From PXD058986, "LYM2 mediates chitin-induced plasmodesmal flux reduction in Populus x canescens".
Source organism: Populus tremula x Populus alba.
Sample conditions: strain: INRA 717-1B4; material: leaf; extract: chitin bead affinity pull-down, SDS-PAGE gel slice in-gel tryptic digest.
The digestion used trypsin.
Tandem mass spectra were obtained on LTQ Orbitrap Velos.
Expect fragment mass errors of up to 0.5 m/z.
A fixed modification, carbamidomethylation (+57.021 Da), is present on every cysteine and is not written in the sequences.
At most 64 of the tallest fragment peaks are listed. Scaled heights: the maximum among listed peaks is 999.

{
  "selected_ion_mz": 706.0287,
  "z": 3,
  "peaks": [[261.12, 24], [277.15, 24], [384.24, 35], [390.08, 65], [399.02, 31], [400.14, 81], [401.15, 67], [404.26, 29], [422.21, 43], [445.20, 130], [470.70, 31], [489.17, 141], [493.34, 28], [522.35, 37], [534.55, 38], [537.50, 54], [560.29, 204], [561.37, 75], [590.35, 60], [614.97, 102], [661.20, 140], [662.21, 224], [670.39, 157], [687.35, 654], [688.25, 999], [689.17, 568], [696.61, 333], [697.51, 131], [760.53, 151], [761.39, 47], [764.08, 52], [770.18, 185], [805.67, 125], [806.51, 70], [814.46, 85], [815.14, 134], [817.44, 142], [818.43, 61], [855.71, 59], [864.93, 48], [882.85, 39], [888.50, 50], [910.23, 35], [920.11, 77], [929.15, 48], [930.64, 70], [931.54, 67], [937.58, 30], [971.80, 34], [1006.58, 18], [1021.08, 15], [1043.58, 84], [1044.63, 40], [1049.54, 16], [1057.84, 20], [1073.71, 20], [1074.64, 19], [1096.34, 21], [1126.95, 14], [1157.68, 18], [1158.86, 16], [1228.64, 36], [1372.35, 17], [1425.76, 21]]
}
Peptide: (ac)-AM(ox)EVTQVLLNAQSIDGNVR
Assignment confidence: confident, 99%
Calculated monoisotopic mass: 2115.0630 Da
Intensity explained: 34%
Backbone bonds with an ion: 14 of 18
Neutral mass: 2115.064 Da
Stretches of unproven order: A1-M2, Q6-V7, S13-I14, N17-V18
Matched peaks: 261.12 b2+; 390.08 b3+; 445.20 y4+; 489.17 b4+; 522.35 b9++; 537.50 y10++; 560.29 y5+; 561.37 y5+ iso1; 590.35 b5+; 614.97 b11++; 760.53 y7+; 761.39 y7+ iso1; 764.08 y14++; 770.18 b14-H2O++; 805.67 y15-H2O++; 814.46 y15++; 817.44 b7+; 818.43 b7+ iso1; 864.93 b16++; 888.50 y8+; 930.64 b8+; 971.80 b18++; 1043.58 b9+; 1044.63 b9+ iso1; 1073.71 y10+; 1157.68 b10+; 1158.86 b10+ iso1; 1228.64 b11+; 1425.76 b13-H2O+